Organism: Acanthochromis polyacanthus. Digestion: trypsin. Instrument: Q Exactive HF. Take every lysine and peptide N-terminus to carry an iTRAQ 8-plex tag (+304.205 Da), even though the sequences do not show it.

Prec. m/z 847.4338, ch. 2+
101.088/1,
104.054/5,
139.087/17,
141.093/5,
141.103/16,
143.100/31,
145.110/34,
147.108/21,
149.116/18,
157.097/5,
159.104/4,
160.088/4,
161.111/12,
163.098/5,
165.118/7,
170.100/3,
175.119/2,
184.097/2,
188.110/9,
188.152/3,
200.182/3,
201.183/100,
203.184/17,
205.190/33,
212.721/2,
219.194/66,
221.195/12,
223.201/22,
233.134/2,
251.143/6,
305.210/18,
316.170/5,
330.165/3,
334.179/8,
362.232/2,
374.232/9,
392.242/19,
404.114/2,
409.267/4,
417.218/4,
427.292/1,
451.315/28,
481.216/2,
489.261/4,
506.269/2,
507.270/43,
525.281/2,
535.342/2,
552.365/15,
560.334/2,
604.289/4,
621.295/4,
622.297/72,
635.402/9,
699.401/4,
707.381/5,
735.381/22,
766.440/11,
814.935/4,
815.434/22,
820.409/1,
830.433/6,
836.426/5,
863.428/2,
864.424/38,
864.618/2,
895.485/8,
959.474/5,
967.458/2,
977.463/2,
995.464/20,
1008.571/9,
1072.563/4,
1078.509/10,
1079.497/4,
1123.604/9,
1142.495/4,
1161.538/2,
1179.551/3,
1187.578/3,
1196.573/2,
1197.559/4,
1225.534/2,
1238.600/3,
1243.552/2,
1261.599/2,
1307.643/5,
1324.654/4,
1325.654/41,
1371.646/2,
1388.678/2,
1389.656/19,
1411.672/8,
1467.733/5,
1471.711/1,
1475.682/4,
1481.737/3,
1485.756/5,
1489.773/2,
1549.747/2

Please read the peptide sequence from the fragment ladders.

Taking the precursor at m/z 847.4338 with its charge of 2+, we get a neutral mass of 1692.853 Da.

Reading the y ions from the C-terminus, with water plus a proton (19.018) as the start:
y1 451.315: +432.297 = K(+304.21)
y2 552.365: +101.050 = T
y3 699.401: +147.036 = M(+15.99)
y4 830.433: +131.032 = M
y5 959.474: +129.041 = E
y6 1072.563: +113.089 = L/I
y7 1187.578: +115.015 = D
Interval from the last y ion to the full peptide (MH+): 506.28 = maybe A + M, or C + V, or D + S, or T + T, after taking off the terminal +304.21; order not shown

The b-ion series, read from the N-terminus, with a start of 1.007 (one proton):
b1 392.242: +391.235 = S with the terminal +304.21
b2 507.270: +115.028 = D
b3 622.297: +115.027 = D
b4 735.381: +113.084 = L/I
b5 864.424: +129.043 = E
b6 995.464: +131.040 = M
b7 1142.495: +147.031 = M(+15.99)
b8 1243.552: +101.057 = T
Going from the last b ion to the whole peptide (MH+ minus water): 432.30 = K(+304.21)

So the match is SDDIEMM[Oxidation]TK, and its mass works out to 1692.852 Da. Note that the steps do not separate L from I.

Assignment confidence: very strong
Annotated peaks:
ion	m/z
imm M	104.054
tag ion	305.210
b1	392.242
y1	451.315
b2-H2O	489.261
b2	507.270
y2-NH3	535.342
y2	552.365
b3-H2O	604.289
b3	622.297
y3-CH4SO	635.402
y3	699.401
a4	707.381
b4	735.381
y4-CH4SO	766.440
p-CH4SO++	815.434
y4	830.433
a5	836.426
b5	864.424
y5-CH4SO	895.485
y5	959.474
b6-H2O	977.463
b6	995.464
y6-CH4SO	1008.571
y6	1072.563
b7	1142.495
b8-CH4SO	1179.551
y7	1187.578
b8-H2O	1225.534
b8	1243.552